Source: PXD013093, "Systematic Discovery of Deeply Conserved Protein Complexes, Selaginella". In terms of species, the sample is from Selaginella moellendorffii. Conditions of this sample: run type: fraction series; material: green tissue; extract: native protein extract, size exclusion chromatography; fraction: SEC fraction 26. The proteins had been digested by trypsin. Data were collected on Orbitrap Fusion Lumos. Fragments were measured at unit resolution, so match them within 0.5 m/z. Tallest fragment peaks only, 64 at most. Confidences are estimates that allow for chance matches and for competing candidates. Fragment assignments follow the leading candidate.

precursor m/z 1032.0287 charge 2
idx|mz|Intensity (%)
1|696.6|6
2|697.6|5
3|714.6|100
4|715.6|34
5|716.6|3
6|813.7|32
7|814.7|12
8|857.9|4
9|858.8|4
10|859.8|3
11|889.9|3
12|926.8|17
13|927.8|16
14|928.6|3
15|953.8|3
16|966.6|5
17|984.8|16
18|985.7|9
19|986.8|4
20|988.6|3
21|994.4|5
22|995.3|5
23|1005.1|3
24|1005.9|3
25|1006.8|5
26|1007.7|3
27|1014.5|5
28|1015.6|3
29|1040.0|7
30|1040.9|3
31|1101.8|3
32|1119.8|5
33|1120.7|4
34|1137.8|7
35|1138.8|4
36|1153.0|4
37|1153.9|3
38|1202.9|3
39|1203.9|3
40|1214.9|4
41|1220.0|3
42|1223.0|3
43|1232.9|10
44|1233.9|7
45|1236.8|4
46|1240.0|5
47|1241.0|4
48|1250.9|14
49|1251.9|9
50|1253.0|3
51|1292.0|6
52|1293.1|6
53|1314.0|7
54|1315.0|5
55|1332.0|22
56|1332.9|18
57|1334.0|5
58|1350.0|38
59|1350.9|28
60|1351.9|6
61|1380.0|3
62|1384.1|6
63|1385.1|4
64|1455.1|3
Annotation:
714.6,y(7)
813.7,y(8)
926.8,y(9)
1040.0,y(10)
1153.0,y(11)
1240.0,y(12)
1384.1,y(14)
1455.1,y(15)
1137.8,b(11)
1250.9,b(12)
1350.0,b(13)
1223.0,y(12)-NH3
1006.8,b(10)-H2O
1119.8,b(11)-H2O
1232.9,b(12)-H2O
1332.0,b(13)-H2O
715.6,y(7) M+1
814.7,y(8) M+1
1040.9,y(10) M+1
1138.8,b(11) M+1
1153.9,y(11) M+1
1241.0,y(12) M+1
1251.9,b(12) M+1
1350.9,b(13) M+1
1385.1,y(14) M+1
Putative peptide: FSMQDAGSSLLLVPGLEGNK (probable, 90%)
Formula: C90H147N23O30S
Theoretical neutral mass: 2062.0405 Da
Organism: Selaginella moellendorffii
Observed mass: 2062.043 Da
Stretches of unproven order: F1-D5, G7-S8, P14-K20